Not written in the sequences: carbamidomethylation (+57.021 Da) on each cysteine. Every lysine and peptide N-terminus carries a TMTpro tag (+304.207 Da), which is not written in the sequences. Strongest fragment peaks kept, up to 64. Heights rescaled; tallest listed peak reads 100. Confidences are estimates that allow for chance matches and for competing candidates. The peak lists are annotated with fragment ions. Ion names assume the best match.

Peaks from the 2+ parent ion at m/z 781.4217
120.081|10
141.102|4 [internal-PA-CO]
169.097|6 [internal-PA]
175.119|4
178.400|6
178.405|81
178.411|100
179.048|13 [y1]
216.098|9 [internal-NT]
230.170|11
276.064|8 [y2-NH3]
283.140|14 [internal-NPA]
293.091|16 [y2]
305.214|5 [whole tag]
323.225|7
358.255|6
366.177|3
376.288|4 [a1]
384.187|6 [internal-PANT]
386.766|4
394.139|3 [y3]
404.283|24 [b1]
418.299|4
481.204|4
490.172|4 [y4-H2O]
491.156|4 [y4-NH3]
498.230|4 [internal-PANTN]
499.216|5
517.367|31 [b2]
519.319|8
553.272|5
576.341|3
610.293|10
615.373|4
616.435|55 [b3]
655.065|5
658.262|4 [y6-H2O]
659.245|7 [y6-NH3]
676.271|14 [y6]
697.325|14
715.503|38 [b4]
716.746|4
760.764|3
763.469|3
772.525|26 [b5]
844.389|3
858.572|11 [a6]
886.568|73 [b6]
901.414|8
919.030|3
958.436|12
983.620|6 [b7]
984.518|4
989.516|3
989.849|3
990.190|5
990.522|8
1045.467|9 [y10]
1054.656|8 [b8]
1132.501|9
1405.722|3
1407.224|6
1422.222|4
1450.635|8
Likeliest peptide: VIVVGNPANTNC [99%]
Formula: C60[13C]7H113N17[15N]2O21S
Error: +2.2 ppm
Intensity explained: 51%
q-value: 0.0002
From protein: Malate dehydrogenase, cytoplasmic (MDH1, P40925)
Order taken from the database: none

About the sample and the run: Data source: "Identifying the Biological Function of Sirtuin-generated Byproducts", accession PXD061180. Species: Homo sapiens. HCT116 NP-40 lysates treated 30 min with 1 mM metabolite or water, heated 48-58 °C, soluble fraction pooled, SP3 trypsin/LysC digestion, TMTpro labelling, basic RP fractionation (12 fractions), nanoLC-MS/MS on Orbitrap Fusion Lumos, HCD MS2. Recorded for this sample: strain: HCT116; material: cell lysate; extract: soluble fraction after 48-58 °C heat gradient; multiplexed treatments: water control, O-acetyl-ADP-ribose, ADP-ribose, nicotinamide, NAD, AMP (1 mM each). Cleavage enzyme: trypsin. Instrument: Orbitrap Fusion Lumos, HCD.